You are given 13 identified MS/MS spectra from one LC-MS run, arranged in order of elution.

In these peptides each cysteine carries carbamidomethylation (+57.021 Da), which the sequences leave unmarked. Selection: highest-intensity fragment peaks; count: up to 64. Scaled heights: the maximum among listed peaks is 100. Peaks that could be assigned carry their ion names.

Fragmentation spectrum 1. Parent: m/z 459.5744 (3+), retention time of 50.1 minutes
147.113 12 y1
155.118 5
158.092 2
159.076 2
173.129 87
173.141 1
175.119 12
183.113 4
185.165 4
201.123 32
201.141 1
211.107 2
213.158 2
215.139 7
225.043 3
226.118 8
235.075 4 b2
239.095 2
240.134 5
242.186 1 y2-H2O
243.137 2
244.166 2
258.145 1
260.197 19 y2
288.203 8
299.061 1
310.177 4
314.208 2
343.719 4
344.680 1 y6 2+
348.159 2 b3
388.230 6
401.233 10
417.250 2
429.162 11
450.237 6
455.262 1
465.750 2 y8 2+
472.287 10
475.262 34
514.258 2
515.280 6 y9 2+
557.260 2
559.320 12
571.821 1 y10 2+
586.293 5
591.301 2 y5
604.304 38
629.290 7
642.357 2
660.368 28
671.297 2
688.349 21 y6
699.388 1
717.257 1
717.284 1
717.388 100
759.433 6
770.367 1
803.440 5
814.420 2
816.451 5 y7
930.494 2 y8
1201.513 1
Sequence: M[+15.9949]SLVNKPSEDIK
Assignment confidence: 0.90

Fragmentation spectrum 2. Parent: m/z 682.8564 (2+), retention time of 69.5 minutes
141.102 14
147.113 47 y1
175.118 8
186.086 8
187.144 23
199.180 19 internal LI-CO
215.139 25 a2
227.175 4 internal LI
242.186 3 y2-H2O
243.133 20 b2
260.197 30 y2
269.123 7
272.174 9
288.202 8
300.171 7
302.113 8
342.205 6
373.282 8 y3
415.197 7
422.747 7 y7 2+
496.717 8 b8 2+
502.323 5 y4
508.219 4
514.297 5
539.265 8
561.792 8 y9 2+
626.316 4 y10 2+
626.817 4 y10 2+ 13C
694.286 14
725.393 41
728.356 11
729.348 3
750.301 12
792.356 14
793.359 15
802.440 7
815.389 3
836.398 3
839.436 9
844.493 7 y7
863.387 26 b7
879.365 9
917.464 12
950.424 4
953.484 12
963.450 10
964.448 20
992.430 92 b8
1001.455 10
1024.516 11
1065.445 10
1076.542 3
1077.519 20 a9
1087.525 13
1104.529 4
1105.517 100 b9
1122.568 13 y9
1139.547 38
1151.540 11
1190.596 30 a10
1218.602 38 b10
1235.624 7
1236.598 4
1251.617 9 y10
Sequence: IEYDRGEELIK
Assignment confidence: 0.99

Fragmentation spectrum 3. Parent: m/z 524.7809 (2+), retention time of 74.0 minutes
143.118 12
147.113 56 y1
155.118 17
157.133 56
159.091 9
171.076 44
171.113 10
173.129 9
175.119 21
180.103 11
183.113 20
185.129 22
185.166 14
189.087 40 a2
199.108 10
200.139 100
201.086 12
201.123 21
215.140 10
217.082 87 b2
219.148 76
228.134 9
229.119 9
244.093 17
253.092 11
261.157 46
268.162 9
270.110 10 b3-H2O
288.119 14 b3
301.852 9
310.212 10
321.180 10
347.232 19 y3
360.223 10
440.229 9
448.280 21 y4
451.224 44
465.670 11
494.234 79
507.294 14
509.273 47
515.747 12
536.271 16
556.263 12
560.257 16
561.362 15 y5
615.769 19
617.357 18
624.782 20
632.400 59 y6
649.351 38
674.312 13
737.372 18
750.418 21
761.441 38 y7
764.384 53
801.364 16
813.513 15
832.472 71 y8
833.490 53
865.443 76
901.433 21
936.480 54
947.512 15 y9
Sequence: TDAEALTSLK
Assignment confidence: 0.99
Likely co-fragmented peptide: NLVESMHDISQSSK (3+), giving 228.134 [b2], 321.180 [y3], 536.271 [y5], 649.351 [y6], 764.384 [y7], 901.433 [y8]

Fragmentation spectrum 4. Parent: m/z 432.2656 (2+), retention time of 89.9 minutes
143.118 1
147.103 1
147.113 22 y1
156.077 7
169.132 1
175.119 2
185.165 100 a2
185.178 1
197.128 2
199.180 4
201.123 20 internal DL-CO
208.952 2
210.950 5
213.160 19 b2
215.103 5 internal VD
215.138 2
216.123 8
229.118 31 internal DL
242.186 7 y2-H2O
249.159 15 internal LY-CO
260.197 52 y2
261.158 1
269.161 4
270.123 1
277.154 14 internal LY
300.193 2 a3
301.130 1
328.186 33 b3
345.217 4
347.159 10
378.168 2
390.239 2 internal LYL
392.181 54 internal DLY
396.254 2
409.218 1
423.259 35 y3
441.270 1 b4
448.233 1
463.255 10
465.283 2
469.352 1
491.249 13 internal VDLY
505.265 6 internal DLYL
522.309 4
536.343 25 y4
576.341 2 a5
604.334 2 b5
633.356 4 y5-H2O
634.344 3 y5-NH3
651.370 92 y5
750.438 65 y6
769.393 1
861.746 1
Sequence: IVDLYLK
Assignment confidence: 0.99

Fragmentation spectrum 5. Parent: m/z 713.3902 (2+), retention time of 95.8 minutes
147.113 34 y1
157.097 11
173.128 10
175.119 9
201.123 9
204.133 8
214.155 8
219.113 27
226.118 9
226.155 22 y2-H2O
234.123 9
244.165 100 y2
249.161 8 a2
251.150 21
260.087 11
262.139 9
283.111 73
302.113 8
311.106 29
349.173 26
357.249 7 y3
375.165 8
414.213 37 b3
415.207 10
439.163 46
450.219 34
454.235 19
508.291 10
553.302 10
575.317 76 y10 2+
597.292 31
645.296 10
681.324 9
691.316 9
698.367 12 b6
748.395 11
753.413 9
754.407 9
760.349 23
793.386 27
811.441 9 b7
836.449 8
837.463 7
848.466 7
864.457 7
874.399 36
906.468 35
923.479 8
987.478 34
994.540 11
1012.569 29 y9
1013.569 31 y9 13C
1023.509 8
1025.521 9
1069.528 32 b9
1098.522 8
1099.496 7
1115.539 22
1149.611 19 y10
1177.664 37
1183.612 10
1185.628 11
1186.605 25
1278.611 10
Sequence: YLHGNLLEELPK
Assignment confidence: 0.99
Likely co-fragmented peptide: M[+15.9949]YQINYFTSDK (2+), giving 262.139 [y2], 311.106 [b2], 349.173 [y3], 439.163 [b3], 450.219 [y4], 760.349 [y6], 874.399 [y7], 987.478 [y8], 1115.539 [y9]

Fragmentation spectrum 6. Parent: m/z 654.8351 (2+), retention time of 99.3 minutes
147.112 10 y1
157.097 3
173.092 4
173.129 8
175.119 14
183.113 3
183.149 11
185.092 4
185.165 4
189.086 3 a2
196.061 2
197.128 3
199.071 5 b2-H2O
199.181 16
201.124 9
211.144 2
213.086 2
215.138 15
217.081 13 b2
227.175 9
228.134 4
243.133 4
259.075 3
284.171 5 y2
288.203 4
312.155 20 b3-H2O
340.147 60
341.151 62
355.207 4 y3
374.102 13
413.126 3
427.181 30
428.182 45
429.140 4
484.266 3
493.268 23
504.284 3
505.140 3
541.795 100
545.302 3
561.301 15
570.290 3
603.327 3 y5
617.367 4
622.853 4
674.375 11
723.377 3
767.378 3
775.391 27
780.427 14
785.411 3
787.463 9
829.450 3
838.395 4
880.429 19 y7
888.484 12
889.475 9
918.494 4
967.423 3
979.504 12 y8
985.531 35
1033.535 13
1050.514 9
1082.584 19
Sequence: DTLVNYFTAHK
Assignment confidence: 0.90
Likely co-fragmented peptide: LLPPITEEQIR (2+), giving 175.119 [y1], 227.175 [b2], 288.203 [y2], 545.302 [y4], 775.391 [y6], 985.531 [y8], 1082.584 [y9]

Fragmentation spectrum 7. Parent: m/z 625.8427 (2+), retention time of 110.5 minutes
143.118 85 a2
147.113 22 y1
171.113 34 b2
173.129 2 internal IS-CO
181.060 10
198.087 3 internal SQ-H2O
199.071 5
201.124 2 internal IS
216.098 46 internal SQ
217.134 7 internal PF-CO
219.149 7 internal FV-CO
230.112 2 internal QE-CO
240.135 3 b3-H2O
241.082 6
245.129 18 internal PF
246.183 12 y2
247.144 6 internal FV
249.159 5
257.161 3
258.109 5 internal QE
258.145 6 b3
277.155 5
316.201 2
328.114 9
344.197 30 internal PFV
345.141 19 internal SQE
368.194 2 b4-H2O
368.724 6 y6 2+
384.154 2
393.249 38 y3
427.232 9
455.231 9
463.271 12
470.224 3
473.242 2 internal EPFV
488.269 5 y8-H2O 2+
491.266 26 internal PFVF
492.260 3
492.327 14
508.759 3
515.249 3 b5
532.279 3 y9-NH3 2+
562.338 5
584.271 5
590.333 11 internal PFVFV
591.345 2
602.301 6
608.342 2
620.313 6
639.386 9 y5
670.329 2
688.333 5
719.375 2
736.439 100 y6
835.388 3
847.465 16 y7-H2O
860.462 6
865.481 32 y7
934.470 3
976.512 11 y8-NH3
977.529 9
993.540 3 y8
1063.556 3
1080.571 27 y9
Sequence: GISQEPFVFVK
Assignment confidence: 0.99

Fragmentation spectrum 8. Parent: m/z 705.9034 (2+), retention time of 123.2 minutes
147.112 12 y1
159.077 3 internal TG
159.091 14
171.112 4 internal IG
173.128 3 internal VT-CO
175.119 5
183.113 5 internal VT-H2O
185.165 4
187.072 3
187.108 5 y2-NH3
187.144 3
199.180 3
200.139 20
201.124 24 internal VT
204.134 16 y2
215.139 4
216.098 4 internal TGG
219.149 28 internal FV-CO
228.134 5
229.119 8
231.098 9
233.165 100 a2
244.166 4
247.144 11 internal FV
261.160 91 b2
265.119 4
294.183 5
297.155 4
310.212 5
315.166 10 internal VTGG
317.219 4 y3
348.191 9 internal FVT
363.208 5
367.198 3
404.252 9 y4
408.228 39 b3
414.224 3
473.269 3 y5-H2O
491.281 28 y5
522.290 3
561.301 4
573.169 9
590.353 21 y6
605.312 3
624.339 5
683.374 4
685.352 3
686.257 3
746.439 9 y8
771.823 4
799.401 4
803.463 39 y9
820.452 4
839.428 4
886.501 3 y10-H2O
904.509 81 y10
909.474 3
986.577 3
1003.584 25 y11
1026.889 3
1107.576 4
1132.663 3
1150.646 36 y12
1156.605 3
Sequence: FIFVTGGVVSSIGK
Assignment confidence: 0.99

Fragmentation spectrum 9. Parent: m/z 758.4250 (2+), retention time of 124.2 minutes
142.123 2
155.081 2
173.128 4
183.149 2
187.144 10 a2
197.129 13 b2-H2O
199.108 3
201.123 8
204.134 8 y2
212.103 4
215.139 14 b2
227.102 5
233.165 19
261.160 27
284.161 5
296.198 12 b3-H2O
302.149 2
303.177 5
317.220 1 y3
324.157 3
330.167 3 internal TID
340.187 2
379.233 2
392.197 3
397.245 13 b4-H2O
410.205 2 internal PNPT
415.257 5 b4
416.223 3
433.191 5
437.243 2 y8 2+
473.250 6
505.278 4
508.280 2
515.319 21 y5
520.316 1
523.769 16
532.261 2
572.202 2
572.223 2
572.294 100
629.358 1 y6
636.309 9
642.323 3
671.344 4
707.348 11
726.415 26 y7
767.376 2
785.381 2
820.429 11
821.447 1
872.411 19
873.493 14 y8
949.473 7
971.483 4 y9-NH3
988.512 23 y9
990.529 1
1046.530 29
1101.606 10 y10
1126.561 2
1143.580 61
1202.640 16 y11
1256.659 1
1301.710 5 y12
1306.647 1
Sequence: LTVTIDFPNPTIGK
Assignment confidence: 0.99

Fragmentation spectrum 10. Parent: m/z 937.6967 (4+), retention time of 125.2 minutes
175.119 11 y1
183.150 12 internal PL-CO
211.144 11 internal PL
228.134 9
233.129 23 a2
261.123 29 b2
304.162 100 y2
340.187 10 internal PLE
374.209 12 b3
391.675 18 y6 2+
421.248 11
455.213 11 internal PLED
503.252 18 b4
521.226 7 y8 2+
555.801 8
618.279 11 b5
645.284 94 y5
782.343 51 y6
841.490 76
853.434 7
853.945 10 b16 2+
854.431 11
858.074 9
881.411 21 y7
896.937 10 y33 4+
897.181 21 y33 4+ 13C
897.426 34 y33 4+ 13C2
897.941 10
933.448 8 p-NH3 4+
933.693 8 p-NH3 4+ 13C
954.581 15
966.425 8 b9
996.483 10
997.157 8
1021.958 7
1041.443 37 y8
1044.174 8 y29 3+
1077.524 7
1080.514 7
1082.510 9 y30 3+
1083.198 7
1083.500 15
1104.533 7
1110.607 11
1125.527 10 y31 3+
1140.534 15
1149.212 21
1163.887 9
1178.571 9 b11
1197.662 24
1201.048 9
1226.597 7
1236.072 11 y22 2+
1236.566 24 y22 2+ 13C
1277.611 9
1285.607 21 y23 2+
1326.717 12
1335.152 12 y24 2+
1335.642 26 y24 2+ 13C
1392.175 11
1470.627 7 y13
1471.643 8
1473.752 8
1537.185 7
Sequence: YPLEDGSGFLVVATTRPETMLGDSAVCVHPEDER
Assignment confidence: 0.90

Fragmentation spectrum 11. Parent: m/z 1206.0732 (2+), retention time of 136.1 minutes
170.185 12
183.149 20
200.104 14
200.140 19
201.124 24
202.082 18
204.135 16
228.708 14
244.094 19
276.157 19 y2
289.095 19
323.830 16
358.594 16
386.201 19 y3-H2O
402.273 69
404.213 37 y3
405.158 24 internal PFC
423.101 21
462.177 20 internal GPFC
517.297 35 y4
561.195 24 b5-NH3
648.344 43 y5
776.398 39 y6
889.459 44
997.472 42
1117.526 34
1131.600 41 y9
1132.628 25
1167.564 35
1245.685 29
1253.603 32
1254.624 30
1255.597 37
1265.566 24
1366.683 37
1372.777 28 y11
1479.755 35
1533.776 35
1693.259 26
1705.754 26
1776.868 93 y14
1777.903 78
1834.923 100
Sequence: EGNNYGPFCQLELIQMLQEK
Assignment confidence: 0.90

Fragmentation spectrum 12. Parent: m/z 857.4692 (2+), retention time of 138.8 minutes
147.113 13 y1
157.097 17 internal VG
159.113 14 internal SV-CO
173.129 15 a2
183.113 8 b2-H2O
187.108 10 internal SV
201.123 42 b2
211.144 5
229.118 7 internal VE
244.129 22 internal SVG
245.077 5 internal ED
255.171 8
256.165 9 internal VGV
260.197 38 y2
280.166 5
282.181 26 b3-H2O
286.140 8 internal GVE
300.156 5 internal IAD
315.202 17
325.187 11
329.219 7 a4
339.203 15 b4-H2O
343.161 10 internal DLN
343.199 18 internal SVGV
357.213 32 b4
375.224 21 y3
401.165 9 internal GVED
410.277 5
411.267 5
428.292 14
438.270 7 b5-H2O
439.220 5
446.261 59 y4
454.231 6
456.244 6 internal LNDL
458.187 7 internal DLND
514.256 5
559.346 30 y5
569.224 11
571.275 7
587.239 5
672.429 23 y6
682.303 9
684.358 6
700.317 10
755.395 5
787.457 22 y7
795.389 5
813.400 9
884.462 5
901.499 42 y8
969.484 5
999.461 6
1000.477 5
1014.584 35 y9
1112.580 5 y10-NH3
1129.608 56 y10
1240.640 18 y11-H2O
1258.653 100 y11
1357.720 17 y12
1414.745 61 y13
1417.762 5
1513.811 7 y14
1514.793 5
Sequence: LSVGVEDLNDLIADLK
Assignment confidence: 0.99

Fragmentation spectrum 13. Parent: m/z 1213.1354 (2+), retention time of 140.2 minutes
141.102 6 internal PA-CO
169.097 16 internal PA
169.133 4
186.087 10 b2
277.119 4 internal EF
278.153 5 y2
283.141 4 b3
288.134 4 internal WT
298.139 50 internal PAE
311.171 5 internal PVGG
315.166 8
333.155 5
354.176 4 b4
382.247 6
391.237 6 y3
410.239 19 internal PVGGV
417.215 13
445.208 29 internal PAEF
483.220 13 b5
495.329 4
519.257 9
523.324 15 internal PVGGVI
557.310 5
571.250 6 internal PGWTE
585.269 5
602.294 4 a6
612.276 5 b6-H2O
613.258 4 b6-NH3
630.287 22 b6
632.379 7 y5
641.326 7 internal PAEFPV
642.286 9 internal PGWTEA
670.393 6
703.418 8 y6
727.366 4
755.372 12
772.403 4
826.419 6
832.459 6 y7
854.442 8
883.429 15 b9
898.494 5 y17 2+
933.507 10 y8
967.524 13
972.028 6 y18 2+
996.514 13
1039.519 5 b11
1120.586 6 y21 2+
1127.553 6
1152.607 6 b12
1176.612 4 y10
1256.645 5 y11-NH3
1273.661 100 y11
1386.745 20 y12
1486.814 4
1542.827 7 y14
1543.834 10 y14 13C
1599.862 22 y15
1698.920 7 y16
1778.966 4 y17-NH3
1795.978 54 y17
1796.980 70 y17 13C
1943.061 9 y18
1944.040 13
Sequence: GQPAEFPVGGVIPGWTEALQLMK
Assignment confidence: 0.99

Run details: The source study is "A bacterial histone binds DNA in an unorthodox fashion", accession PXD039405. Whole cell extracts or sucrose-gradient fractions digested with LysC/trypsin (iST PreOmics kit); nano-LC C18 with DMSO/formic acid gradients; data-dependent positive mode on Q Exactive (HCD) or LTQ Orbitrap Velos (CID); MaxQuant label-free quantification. The proteins had been digested by trypsin. The peptide ions were fragmented by HCD.